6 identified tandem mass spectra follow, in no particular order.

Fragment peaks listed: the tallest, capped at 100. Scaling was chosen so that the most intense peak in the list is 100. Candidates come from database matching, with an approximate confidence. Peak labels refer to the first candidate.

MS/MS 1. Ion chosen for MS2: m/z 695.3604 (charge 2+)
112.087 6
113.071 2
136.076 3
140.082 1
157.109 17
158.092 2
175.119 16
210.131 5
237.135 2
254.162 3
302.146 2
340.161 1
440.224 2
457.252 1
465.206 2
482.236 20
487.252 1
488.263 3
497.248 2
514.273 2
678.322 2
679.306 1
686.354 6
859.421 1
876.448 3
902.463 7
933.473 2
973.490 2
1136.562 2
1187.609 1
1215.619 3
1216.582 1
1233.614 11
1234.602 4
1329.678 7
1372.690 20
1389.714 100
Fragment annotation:
175.119	y1
457.252	y4
514.273	y5
902.463	y9
973.490	y10
487.252	y10^2+
1136.562	y11
1233.614	y12
254.162	b2
488.263	b4
876.448	b8
933.473	b9
157.109	y1-H2O
158.092	y1-NH3
440.224	y4-NH3
497.248	y5-NH3
1216.582	y12-NH3
237.135	b2-NH3
859.421	b8-NH3
686.354	precursor-H2O^2+
1389.714	precursor
340.161	internal-GPGQ
112.087	imm. R-NH3
136.076	imm. Y
Shortlist:
1. RPYAPGPHGPGQR (99%)
Mods: none
Intensity explained: 74%
Bond coverage: 7 of 12

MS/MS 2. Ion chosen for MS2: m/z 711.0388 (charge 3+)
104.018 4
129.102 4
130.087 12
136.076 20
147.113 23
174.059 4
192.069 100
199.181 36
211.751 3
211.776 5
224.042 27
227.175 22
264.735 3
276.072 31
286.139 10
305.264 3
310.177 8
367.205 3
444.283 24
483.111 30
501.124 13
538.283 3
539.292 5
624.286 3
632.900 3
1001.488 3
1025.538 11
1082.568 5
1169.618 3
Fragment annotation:
147.113	y1
444.283	y4
1025.538	y9
1082.568	y10
227.175	b2
129.102	y1-H2O
130.087	y1-NH3
199.181	a2
286.139	internal-LGD
136.076	imm. Y
Shortlist:
1. IILGDLSYSSGPNNQQPSIK (90%)
Mods: none
Intensity explained: 39%
Bond coverage: 5 of 19

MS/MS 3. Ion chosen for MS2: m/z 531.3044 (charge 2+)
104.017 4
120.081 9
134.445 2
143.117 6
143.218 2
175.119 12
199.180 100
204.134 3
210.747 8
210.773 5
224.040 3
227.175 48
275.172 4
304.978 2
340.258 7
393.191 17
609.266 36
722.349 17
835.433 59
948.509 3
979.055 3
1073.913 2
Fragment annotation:
175.119	y1
393.191	y3
609.266	y5
722.349	y6
835.433	y7
948.509	y8
227.175	b2
340.258	b3
199.180	a2
Shortlist:
1. LILITDSMR (99%)
Mods: none
Intensity explained: 85%
Bond coverage: 6 of 8

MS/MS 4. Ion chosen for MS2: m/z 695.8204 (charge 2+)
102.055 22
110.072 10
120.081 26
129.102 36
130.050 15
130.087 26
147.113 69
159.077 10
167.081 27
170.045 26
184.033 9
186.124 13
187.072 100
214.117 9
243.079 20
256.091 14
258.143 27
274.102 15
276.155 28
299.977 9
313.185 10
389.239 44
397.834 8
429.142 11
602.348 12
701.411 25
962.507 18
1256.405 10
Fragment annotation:
147.113	y1
276.155	y2
389.239	y3
602.348	y5
701.411	y6
243.079	b2
429.142	b4
129.102	y1-H2O
130.087	y1-NH3
258.143	y2-H2O
159.077	internal-GE-CO
186.124	internal-VN-CO
187.072	internal-GE
214.117	internal-VN
256.091	internal-GES-H2O
274.102	internal-GES
313.185	internal-VNV
102.055	imm. E
Shortlist:
1. [-17.0265]-QMGESC[+71.0371]VNVIEK (90%)

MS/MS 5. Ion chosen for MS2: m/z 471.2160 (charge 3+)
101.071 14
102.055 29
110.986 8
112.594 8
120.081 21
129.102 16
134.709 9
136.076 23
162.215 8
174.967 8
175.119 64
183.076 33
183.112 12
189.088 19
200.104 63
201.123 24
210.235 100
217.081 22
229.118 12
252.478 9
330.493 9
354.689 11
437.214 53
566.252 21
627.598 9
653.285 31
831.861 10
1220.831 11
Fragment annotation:
175.119	y1
437.214	y3
566.252	y4
653.285	y5
200.104	b2
183.076	b2-NH3
189.088	internal-TS
201.123	internal-VE-CO
217.081	internal-SE
229.118	internal-VE
101.071	imm. Q
102.055	imm. E
120.081	imm. F
Shortlist:
1. AQVEETTSEFDR (90%)
Mods: none
Intensity explained: 62%
Bond coverage: 5 of 11

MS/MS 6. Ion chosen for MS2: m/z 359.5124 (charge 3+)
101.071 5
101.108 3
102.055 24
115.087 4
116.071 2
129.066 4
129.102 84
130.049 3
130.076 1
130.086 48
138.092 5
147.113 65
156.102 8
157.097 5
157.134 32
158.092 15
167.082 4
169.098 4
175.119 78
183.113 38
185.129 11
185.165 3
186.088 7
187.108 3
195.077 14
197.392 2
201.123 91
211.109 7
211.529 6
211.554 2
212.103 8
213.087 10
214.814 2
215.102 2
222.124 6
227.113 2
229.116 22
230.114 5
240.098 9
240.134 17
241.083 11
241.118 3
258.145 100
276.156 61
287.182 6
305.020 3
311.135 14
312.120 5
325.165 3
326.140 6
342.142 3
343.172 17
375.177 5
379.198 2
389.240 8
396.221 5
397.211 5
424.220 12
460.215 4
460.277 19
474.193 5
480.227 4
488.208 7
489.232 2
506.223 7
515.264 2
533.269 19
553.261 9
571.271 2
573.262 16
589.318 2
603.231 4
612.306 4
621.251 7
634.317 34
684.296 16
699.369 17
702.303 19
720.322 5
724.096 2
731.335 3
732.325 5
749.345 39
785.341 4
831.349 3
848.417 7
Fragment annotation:
147.113	y1
276.156	y2
634.317	y5
749.345	y6
375.177	y6^2+
848.417	y7
489.232	y8^2+
229.116	b2
129.102	y1-H2O
130.086	y1-NH3
258.145	y2-H2O
731.335	y6-H2O
732.325	y6-NH3
480.227	y8-H2O^2+
211.109	b2-H2O
201.123	a2
187.108	internal-VD-CO
215.102	internal-VD
474.193	internal-DSRD
488.208	internal-SRDE
101.108	imm. K
102.055	imm. E
Shortlist:
1. VEVDSRDEK (99%)
Mods: none
Intensity explained: 52%
Bond coverage: 6 of 8

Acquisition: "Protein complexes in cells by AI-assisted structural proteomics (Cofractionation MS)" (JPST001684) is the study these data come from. Material from Bacillus subtilis subsp. subtilis str. 168 was analysed. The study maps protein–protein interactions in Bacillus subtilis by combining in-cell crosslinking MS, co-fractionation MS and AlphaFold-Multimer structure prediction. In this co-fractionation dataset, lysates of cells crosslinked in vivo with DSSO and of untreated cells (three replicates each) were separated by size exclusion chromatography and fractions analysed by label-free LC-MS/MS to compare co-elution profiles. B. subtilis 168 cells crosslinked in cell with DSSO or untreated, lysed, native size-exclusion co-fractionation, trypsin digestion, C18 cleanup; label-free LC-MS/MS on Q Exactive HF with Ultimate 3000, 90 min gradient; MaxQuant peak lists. For digestion, trypsin was used.